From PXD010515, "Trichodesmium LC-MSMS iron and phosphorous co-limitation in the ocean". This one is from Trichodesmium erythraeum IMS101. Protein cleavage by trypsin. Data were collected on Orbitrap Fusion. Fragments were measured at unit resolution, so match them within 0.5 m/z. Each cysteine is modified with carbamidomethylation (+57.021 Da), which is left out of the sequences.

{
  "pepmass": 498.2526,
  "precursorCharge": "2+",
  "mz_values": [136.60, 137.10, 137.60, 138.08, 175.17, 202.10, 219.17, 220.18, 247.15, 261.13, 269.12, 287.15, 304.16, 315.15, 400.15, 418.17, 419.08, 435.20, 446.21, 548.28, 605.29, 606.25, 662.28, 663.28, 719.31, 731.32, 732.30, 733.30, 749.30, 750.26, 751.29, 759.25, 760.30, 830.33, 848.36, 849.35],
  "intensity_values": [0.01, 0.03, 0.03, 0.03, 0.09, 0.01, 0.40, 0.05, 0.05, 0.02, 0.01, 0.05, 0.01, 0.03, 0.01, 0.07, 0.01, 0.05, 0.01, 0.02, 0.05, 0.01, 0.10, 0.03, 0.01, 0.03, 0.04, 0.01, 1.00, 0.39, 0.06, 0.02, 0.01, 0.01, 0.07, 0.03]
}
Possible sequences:
1. FVSGGIMER [secure, 99%]
Modified residues: none | Theoretical neutral mass: 994.4906 Da | Bonds covered: 7 of 8 | From protein: Transketolase-like (Tery_0721, Q118C1) | Precursor neutral mass: 994.491 Da | Residues whose order the peaks leave open: G5-I6
Matched peaks: 175.17 -> y1, 219.17 -> a2, 247.15 -> b2, 287.15 -> y2-NH3, 304.16 -> y2, 418.17 -> y3-NH3, 419.08 -> y3-NH3 13C, 435.20 -> y3, 605.29 -> y5, 606.25 -> y5 13C, 662.28 -> y6, 663.28 -> y6 13C, 731.32 -> y7-H2O, 732.30 -> y7-NH3, 733.30 -> y7-NH3 13C, 749.30 -> y7, 750.26 -> y7 13C, 848.36 -> y8, 849.35 -> y8 13C